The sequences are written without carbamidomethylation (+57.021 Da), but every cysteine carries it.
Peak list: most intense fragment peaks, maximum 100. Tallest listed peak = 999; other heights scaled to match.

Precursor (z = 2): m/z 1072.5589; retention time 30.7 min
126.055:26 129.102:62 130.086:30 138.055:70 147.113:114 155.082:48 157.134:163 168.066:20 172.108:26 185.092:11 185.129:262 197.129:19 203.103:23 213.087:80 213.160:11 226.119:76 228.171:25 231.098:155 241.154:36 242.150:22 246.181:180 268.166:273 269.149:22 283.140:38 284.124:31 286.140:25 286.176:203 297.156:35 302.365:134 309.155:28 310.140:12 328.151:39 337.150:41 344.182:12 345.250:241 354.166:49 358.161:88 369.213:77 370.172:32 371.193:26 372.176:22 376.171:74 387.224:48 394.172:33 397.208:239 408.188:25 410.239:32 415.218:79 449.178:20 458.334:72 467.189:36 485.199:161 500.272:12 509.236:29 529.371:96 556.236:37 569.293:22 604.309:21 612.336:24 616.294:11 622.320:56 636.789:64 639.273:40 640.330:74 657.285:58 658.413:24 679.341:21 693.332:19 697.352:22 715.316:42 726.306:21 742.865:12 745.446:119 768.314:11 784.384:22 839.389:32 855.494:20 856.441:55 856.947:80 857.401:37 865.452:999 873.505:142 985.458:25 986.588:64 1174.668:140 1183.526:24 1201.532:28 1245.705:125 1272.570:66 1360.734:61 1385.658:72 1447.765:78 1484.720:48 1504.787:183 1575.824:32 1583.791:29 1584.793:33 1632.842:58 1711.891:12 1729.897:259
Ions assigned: y1 +K at 147.113, y2 +V at 246.181, y3 +V at 345.250, y4 +I at 458.334, y5 +A at 529.371, y6 +E at 658.413, y7 +S at 745.446, y8 +Q at 873.505, y9 +I at 986.588, y11 +TS at 1174.668, y12 +A at 1245.705, y13 +D at 1360.734, y14 +S at 1447.765, y15 +G at 1504.787, y16 +A at 1575.824, y17 +G at 1632.842, y18 +P at 1729.897, y18(2+) at 865.452, b2 +AL at 185.129, b3 +T at 286.176, b4 +E at 415.218, b6 +PG at 569.293, b7 +A at 640.330, b8 +G at 697.352, b9 +S at 784.384, y1-H2O at 129.102, y1-NH3 at 130.086, y2-H2O at 228.171, y8-H2O at 855.494, y18-H2O at 1711.891, y18-H2O(2+) at 856.441, y18-NH3(2+) at 856.947, b3-H2O at 268.166, b4-H2O at 397.208, b7-H2O at 622.320, b8-H2O at 679.341, a2 at 157.134, a4 at 387.224, a7 at 612.336, internal PG at 155.082, internal TE-CO at 203.103, internal TE-H2O at 213.087, internal IV at 213.160, internal PGA at 226.119, internal TE at 231.098, internal IQ at 242.150, internal PGAG at 283.140, internal EPG at 284.124, internal TEP-H2O at 310.140, internal TEP at 328.151, internal LTE at 344.182, internal PGAGS at 370.172, internal PGAGSD at 485.199
Putative IDs:
  ALTEPGAGSDATSIQSEAIVVK	near certain
Elemental formula: C91H154N24O35 | Calculated mass: 2143.1008 Da | Precursor mass error: +1.1 ppm | Measured neutral mass: 2143.103 Da | Specificity: one end was not made by the enzyme | Stretches of unproven order: A1-L2, T12-S13

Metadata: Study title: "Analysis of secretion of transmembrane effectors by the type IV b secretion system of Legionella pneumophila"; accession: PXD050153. The sample was obtained from Legionella pneumophila. Proteolysis: trypsin. Mass spectrometer Q Exactive, fragmentation HCD.